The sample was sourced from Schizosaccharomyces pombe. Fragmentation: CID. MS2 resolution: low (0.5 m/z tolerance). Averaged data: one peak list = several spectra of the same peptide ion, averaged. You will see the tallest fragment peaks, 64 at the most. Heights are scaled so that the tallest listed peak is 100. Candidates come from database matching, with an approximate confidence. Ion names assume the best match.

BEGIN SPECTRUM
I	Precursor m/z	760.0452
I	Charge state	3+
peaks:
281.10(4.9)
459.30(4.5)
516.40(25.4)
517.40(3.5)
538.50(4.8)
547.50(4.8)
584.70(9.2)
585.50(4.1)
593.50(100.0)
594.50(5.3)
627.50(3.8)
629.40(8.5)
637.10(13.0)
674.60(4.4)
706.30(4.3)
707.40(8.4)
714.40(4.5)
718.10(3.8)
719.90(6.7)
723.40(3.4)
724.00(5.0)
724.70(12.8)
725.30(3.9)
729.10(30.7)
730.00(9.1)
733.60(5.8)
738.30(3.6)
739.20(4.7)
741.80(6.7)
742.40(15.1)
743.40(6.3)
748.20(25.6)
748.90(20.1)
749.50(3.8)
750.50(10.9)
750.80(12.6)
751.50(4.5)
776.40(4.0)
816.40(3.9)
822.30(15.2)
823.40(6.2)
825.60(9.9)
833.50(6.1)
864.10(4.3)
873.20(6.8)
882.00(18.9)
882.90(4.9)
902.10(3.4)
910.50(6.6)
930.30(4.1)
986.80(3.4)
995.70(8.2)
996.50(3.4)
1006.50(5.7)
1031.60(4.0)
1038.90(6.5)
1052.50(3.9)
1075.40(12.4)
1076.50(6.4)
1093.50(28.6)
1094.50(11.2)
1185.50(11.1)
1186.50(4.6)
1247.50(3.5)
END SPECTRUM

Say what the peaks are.
459.30 y4
629.40 y6 +LG
776.40 y7 +F
833.50 y8 +G
1031.60 y10 +PT
1185.50 y12 +PG
593.50 y12^2+
637.10 y13^2+ +S
729.10 y15^2+ +PS
822.30 b8
1006.50 b10 +PS
1093.50 b11 +S
547.50 b11^2+
1247.50 b13 +PG
723.40 b15^2+ +PT
825.60 b17^2+ +GF
882.00 b18^2+ +L
910.50 b19^2+ +G
995.70 b21^2+ +GI
1052.50 b22^2+ +N
1075.40 b11-H2O
516.40 y5 or y10^2+
823.40 b8 13C
1094.50 b11 13C
1186.50 y12 13C

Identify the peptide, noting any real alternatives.
1) NPLHGSSEPSSPGPTGFLGGINR	99%